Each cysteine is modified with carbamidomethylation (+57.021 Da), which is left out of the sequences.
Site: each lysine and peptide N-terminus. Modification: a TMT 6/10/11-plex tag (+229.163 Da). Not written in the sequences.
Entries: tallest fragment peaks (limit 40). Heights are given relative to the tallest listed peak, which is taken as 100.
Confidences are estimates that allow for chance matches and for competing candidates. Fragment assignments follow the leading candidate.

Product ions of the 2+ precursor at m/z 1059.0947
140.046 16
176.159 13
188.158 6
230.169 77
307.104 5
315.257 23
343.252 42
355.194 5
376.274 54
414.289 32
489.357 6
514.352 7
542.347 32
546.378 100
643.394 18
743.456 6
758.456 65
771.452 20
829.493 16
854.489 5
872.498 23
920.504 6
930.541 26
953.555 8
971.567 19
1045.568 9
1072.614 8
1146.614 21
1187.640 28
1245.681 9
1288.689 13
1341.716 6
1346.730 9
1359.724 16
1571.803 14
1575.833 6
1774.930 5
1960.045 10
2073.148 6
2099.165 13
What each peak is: 376.27 y1 +K; 489.36 y2 +I; 546.38 y3 +G; 758.46 y5 +PD; 829.49 y6 +A; 930.54 y7 +T; 1045.57 y8 +D; 1146.61 y9 +T; 1245.68 y10 +V; 1346.73 y11 +T; 1575.83 y13 +TQ; 1774.93 y15 +AQ; 343.25 b1 +I; 414.29 b2 +A; 542.35 b3 +Q; 643.39 b4 +T; 771.45 b5 +Q; 872.50 b6 +T; 971.57 b7 +V; 1072.61 b8 +T; 1187.64 b9 +D; 1288.69 b10 +T; 1359.72 b11 +A; 1571.80 b13 +PD; 854.49 b6-18; 953.56 b7-18; 1341.72 b11-18; 315.26 a1; 514.35 a3; 743.46 a5; 230.17 intact tag
Best candidate: IAQTQTVTDTAPDGIK - 99%
Modified residues: only the fixed ones; Formula: C86[13C]8H159N21[15N]2O31; Calculated monoisotopic mass: 2116.1781 Da; Bond coverage: 14 of 15; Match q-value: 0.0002; Protein: Integrin beta (NEMVEDRAFT_v1g80868, A7RGD5); Order not shown by the fragments: P12-D13

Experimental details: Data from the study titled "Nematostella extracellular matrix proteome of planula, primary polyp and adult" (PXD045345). Biological source: Nematostella vectensis. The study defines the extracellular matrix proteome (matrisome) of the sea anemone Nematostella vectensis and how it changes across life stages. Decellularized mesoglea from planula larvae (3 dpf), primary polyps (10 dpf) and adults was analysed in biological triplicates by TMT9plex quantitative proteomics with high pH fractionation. Sample conditions: material: decellularized mesoglea (extracellular matrix). Digestion of the proteins employed trypsin. Instrument = Q Exactive.